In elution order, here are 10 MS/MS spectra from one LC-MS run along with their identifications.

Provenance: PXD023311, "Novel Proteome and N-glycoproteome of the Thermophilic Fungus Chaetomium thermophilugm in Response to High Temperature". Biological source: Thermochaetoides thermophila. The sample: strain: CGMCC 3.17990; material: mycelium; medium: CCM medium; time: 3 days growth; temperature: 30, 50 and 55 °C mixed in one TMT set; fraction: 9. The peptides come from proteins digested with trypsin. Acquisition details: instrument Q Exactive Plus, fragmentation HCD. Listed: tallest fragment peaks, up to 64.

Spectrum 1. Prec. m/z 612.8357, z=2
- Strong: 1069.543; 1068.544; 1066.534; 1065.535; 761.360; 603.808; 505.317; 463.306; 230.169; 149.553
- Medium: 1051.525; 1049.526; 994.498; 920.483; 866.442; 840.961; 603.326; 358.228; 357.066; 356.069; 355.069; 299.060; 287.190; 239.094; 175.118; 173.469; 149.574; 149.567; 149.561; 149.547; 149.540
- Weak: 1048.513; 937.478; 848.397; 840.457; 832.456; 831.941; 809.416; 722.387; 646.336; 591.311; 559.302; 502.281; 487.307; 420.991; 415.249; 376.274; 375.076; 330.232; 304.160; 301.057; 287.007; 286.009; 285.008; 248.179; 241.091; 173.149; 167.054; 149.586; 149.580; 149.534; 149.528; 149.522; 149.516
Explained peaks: [(230.169, "intact tag"), (287.190, "b1"), (330.232, "a2"), (358.228, "b2"), (376.274, "y1"), (415.249, "b3"), (463.306, "y2"), (502.281, "b4"), (559.302, "b5"), (603.326, "precursor-H2O++"), (646.336, "b6"), (722.387, "y5"), (761.360, "b7"), (809.416, "y6"), (848.397, "b8"), (866.442, "y7"), (937.478, "y8")]
Sequences that fit: {"(tmt)-GAGSGSDSK(tmt) with an M+1 precursor": "99%"}
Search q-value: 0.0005

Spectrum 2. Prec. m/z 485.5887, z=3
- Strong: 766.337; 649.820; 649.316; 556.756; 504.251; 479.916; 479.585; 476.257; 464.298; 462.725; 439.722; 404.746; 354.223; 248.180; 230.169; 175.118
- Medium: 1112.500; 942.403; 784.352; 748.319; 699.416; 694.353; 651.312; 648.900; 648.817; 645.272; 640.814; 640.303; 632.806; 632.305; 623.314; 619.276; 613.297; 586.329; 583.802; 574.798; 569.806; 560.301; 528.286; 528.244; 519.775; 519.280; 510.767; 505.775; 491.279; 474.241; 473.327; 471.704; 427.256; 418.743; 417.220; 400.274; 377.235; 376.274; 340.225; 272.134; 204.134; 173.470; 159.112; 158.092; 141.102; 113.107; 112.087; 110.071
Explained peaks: [(110.071, "imm(H)"), (112.087, "imm(R-NH3)"), (158.092, "y1-NH3"), (175.118, "y1"), (230.169, "intact tag"), (272.134, "y2-NH3"), (354.223, "b4++"), (400.274, "b2"), (417.220, "y3"), (418.743, "b5++"), (471.704, "y7++"), (476.257, "b6++"), (479.585, "precursor-H2O+++"), (479.916, "precursor-NH3+++"), (504.251, "y4"), (510.767, "b7-H2O++"), (519.775, "b7++"), (528.244, "y8++"), (556.756, "y9++"), (574.798, "b8-H2O++"), (583.802, "b8++"), (619.276, "y5"), (632.305, "b9-NH3++"), (632.806, "b9-NH3++ isotope"), (748.319, "y6"), (942.403, "y7"), (1112.500, "y9")]
Sequences that fit: {"(tmt)-LGIH(cam)EDSQNR": "90%"}
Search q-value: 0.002

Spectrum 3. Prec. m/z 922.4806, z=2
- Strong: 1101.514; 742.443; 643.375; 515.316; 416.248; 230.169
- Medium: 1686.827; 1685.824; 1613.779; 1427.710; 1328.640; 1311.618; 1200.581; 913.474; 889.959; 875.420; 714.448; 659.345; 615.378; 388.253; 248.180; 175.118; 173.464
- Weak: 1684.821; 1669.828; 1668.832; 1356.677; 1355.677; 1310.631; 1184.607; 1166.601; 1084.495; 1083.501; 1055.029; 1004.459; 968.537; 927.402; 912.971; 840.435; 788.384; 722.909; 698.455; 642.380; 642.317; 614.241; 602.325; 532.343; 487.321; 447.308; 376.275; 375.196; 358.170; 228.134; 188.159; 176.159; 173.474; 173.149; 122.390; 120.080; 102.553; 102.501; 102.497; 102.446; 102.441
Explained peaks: [(175.118, "y1"), (228.134, "int VQ"), (230.169, "intact tag"), (358.170, "y3-NH3"), (375.196, "y3"), (388.253, "a1"), (416.248, "b1"), (487.321, "a2"), (515.316, "b2"), (602.325, "y6"), (615.378, "a3"), (642.317, "y7-NH3"), (643.375, "b3"), (659.345, "y7"), (714.448, "a4"), (742.443, "b4"), (788.384, "y8"), (875.420, "y9"), (912.971, "precursor-H2O++"), (913.474, "precursor-NH3++"), (968.537, "b6"), (1004.459, "y10"), (1083.501, "y11-H2O"), (1084.495, "y11-NH3"), (1101.514, "y11"), (1166.601, "b8-H2O"), (1184.607, "b8"), (1200.581, "y12"), (1310.631, "y13-H2O"), (1311.618, "y13-NH3"), (1328.640, "y13"), (1355.677, "b11"), (1356.677, "b11 isotope"), (1427.710, "y14"), (1668.832, "b14"), (1669.828, "b14 isotope")]
Sequences that fit: {"(tmt)-WVQVPESEGGGLAER with an M+1 precursor": "99%"}
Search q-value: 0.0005

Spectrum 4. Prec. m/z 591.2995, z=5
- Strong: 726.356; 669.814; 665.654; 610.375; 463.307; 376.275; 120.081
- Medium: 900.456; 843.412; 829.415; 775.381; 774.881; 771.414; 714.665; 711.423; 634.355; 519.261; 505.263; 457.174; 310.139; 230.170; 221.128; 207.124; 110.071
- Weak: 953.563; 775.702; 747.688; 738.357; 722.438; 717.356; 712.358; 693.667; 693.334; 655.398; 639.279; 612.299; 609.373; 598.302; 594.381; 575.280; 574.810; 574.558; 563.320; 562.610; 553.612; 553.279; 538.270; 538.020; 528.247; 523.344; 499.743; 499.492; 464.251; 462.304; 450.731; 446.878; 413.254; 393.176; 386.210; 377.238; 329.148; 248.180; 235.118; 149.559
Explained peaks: [(110.071, "imm(H)"), (120.081, "imm(F)"), (207.124, "int PH-CO"), (230.170, "intact tag"), (235.118, "int PH"), (310.139, "int PPD"), (376.275, "y1"), (377.238, "b1"), (386.210, "b4++"), (446.878, "b8+++"), (450.731, "b5++"), (457.174, "int PPDM(ox)"), (463.307, "y2"), (519.261, "b6++"), (562.610, "b11+++"), (563.320, "b2"), (610.375, "y3"), (612.299, "b7++"), (634.355, "b3"), (665.654, "b14+++"), (669.814, "b8++"), (711.423, "y4"), (714.665, "b15+++"), (717.356, "b9-H2O++"), (726.356, "b9++"), (747.688, "b16+++"), (771.414, "b4"), (774.881, "b10++"), (775.381, "b10++ isotope"), (843.412, "b11++"), (900.456, "b5")]
Sequences that fit: {"(tmt)-FWAHEHWDLPHPPDM(ox)VTFSK(tmt) with an M+1 precursor": "98%"}
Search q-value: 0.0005

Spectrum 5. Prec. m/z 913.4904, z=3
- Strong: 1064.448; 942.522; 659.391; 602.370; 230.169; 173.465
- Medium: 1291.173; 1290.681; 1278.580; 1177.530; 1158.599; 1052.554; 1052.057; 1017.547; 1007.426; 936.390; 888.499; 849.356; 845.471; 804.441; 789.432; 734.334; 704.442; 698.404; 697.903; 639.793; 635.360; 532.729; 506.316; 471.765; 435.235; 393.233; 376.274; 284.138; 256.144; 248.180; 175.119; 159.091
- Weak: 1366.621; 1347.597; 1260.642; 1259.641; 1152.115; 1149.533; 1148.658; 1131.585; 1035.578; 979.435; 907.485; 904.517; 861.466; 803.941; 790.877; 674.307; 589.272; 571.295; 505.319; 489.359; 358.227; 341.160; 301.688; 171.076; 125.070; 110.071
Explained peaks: [(175.119, "y1"), (230.169, "intact tag"), (393.233, "b1"), (435.235, "y3"), (506.316, "b2"), (635.360, "b3"), (697.903, "y9++"), (698.404, "y9++ isotope"), (789.432, "b5"), (803.941, "y11++"), (804.441, "y11++ isotope"), (888.499, "b6"), (907.485, "precursor-NH3+++"), (1017.547, "b7"), (1035.578, "y6"), (1052.057, "y16++"), (1052.554, "y16++ isotope"), (1131.585, "b8"), (1148.658, "y7"), (1152.115, "b16++")]
Sequences that fit: {"(tmt)-YLEPGVENPDFVLNK(tmt)EPYR with an M+1 precursor": "99%"}
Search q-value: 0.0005

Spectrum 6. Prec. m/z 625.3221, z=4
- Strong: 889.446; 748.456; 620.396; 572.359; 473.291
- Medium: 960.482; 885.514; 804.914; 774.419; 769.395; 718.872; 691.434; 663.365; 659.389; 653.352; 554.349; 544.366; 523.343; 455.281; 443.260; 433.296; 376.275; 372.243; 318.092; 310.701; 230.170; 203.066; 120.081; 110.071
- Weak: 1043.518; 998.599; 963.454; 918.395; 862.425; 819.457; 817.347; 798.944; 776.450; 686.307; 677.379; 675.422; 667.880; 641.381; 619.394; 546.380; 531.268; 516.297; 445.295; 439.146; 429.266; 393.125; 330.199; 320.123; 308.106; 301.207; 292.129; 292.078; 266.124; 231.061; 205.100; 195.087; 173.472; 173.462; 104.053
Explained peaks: [(104.053, "imm(M)"), (110.071, "imm(H)"), (120.081, "imm(F)"), (195.087, "int HG"), (203.066, "int SD"), (230.170, "intact tag"), (231.061, "int DD"), (266.124, "int HGA"), (292.078, "int MC(cam)"), (301.207, "b1"), (308.106, "int C(cam)F"), (310.701, "y3++"), (318.092, "int SDD"), (372.243, "b2"), (376.275, "y1"), (393.125, "int TMC(cam)"), (439.146, "int MC(cam)F"), (443.260, "y6++"), (445.295, "a3"), (455.281, "b3-H2O"), (473.291, "b3"), (523.343, "y2"), (544.366, "a4"), (554.349, "b4-H2O"), (572.359, "b4"), (620.396, "y3"), (641.381, "b5-H2O"), (653.352, "y9++"), (659.389, "b5"), (691.434, "y4"), (718.872, "y10++"), (748.456, "y5"), (769.395, "y11++"), (774.419, "b6"), (804.914, "y12++"), (862.425, "y13++"), (885.514, "y6"), (889.446, "b7"), (960.482, "b8"), (963.454, "y15++"), (998.599, "y7"), (1043.518, "b9-H2O")]
Sequences that fit: {"(tmt)-AATVSDDATMC(cam)FLHGAPFK(tmt) with an M+1 precursor": "99%"}
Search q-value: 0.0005

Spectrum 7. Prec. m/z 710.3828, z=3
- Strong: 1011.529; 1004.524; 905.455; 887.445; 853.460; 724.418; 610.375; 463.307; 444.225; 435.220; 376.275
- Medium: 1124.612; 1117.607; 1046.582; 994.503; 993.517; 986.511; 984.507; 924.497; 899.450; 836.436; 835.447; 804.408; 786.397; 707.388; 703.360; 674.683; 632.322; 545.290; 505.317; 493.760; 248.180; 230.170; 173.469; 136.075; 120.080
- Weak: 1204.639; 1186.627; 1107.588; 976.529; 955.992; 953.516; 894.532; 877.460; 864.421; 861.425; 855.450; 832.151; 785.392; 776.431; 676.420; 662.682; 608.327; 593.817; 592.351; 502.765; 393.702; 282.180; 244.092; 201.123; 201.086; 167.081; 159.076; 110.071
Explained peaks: [(120.080, "imm(F)"), (159.076, "int SA"), (201.086, "int AE"), (201.123, "int TV"), (230.170, "intact tag"), (244.092, "int EN"), (376.275, "y1"), (463.307, "y2"), (545.290, "b2"), (610.375, "y3"), (632.322, "b3"), (703.360, "b4"), (707.388, "y4-NH3"), (724.418, "y4"), (786.397, "b5-H2O"), (804.408, "b5"), (835.447, "y5-H2O"), (836.436, "y5-NH3"), (853.460, "y5"), (877.460, "a6"), (887.445, "b6-H2O"), (905.455, "b6"), (924.497, "y6"), (976.529, "a7"), (986.511, "b7-H2O"), (993.517, "y7-H2O"), (994.503, "y7-NH3"), (1004.524, "b7"), (1011.529, "y7"), (1107.588, "y8-NH3"), (1117.607, "b8"), (1124.612, "y8"), (1186.627, "b9-H2O"), (1204.639, "b9")]
Sequences that fit: {"(tmt)-WESATTVLSAENFSK(tmt) with an M+1 precursor": "99%"}
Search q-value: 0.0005

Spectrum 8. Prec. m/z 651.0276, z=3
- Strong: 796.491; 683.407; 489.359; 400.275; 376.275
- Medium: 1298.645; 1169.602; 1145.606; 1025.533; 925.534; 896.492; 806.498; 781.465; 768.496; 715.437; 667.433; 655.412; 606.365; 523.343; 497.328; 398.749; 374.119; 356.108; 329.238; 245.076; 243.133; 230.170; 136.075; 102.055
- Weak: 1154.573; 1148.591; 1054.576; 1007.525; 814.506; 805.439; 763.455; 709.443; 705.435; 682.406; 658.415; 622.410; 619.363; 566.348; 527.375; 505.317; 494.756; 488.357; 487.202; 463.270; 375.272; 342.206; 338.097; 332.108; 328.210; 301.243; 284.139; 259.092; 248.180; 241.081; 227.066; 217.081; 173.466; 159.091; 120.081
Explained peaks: [(102.055, "imm(E)"), (136.075, "imm(Y)"), (159.091, "imm(W)"), (217.081, "int ED-CO"), (227.066, "int ED-H2O"), (230.170, "intact tag"), (241.081, "int EE-H2O"), (243.133, "int LE"), (245.076, "int ED"), (259.092, "int EE"), (284.139, "int PW"), (301.243, "a1"), (329.238, "b1"), (356.108, "int EED-H2O"), (374.119, "int EED"), (376.275, "y1"), (400.275, "b2"), (487.202, "int LEED"), (489.359, "y2"), (497.328, "b3"), (655.412, "a4"), (683.407, "b4"), (763.455, "y4-H2O"), (768.496, "a5"), (781.465, "y4"), (796.491, "b5"), (896.492, "y5"), (925.534, "b6"), (1007.525, "y6-H2O"), (1025.533, "y6"), (1054.576, "b7"), (1154.573, "y7"), (1169.602, "b8"), (1298.645, "b9")]
Sequences that fit: {"(tmt)-VAPWLEEDEYLK(tmt) with an M+1 precursor": "99%"}
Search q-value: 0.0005

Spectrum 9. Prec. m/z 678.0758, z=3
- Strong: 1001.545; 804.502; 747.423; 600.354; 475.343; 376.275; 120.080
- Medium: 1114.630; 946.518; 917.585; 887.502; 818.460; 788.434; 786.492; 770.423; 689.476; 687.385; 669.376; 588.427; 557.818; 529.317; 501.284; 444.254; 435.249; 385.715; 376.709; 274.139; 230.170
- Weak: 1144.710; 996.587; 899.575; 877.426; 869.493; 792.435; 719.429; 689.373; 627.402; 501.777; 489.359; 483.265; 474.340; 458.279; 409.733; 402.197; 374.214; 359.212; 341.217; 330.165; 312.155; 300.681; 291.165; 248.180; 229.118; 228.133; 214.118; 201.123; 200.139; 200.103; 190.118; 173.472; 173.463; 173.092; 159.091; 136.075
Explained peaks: [(200.139, "int NL-CO"), (201.123, "int TV"), (214.118, "int VN"), (228.133, "int NL"), (229.118, "int LD"), (230.170, "intact tag"), (312.155, "int LDT-H2O"), (330.165, "int LDT"), (341.217, "int NLL"), (359.212, "b1"), (376.275, "y1"), (402.197, "int STVN"), (475.343, "y2"), (501.284, "b3"), (588.427, "y3"), (600.354, "b4"), (669.376, "b5-H2O"), (687.385, "b5"), (689.476, "y4"), (770.423, "b6-H2O"), (786.492, "y5-H2O"), (788.434, "b6"), (804.502, "y5"), (869.493, "b7-H2O"), (887.502, "b7"), (899.575, "y6-H2O"), (917.585, "y6"), (1001.545, "b8"), (1114.630, "b9"), (1144.710, "y8")]
Sequences that fit: {"(tmt)-EAAVSTVNLLDTIVK(tmt) with an M+1 precursor": "99%"}
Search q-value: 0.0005

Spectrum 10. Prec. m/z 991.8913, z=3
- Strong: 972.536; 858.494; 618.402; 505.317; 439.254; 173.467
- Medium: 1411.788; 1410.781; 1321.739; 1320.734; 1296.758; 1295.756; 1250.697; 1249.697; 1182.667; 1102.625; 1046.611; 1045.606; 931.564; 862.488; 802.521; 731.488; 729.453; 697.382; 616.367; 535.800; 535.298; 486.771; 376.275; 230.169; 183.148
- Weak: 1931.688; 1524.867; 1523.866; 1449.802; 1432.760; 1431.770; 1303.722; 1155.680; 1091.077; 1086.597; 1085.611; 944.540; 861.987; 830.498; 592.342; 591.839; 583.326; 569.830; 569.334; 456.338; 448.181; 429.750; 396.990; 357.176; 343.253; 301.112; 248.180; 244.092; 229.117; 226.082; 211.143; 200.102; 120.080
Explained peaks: [(120.080, "imm(F)"), (183.148, "int PL-CO"), (200.102, "int QA"), (211.143, "int PL"), (226.082, "int EN-H2O"), (229.117, "int LD"), (230.169, "intact tag"), (244.092, "int EN"), (301.112, "int GNE"), (343.253, "b1"), (357.176, "int LEN"), (376.275, "y1"), (439.254, "int PLLD"), (448.181, "int FGNE"), (456.338, "b2"), (505.317, "y2"), (616.367, "b3"), (618.402, "y3"), (729.453, "b4"), (731.488, "y4"), (802.521, "y5"), (830.498, "a5"), (858.494, "b5"), (931.564, "y6"), (944.540, "a6"), (972.536, "b6"), (1045.606, "y7"), (1046.611, "y7 isotope"), (1102.625, "y8"), (1182.667, "b8"), (1249.697, "y9"), (1250.697, "y9 isotope"), (1295.756, "b9"), (1296.758, "b9 isotope"), (1320.734, "y10"), (1321.739, "y10 isotope"), (1410.781, "b10"), (1411.788, "b10 isotope"), (1431.770, "y11-NH3"), (1523.866, "b11"), (1524.867, "b11 isotope")]
Sequences that fit: {"(tmt)-LLC(cam)LENPLLDIQAFGNEALLEK(tmt) with an M+2 precursor": "99%"}
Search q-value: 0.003